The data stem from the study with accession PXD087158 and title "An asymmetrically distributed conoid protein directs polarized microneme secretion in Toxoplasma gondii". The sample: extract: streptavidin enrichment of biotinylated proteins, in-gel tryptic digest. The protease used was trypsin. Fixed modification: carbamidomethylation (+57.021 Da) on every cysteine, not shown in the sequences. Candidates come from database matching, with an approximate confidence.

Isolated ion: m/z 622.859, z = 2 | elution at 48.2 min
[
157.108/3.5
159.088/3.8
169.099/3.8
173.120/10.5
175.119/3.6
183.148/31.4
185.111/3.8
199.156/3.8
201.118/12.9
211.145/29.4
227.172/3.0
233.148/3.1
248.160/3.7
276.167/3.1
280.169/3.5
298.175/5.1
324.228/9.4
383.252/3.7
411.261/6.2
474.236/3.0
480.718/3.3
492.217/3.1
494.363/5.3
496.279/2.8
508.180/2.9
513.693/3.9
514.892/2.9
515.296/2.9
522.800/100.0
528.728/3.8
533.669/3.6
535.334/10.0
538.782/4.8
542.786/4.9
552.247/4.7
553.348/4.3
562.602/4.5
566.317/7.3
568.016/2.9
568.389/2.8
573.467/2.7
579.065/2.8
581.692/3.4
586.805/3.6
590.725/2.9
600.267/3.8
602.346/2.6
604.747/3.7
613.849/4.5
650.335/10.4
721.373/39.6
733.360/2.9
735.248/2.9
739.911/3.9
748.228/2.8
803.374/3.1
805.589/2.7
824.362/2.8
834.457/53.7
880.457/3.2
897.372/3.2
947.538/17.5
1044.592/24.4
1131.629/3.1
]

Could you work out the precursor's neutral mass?
With 1.00728 as the proton mass, (m/z − 1.00728) × 2 = 1243.703 Da.

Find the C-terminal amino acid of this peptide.
Lysine [K].

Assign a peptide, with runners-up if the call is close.
LSPLLADSSLTK (firm)

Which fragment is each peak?
mz,ion
522.800,y10 2+
834.457,y8
721.373,y7
183.148,int. PL-CO
211.145,int. PL
1044.592,y10
947.538,y9
650.335,y6
324.228,int. PLL
566.317,y11 2+
411.261,b4
298.175,b3
613.849,precursor-H2O 2+
248.160,y2
280.169,b3-H2O
1131.629,y11

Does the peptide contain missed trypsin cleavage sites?
None.

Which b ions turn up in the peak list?
b3 and b4.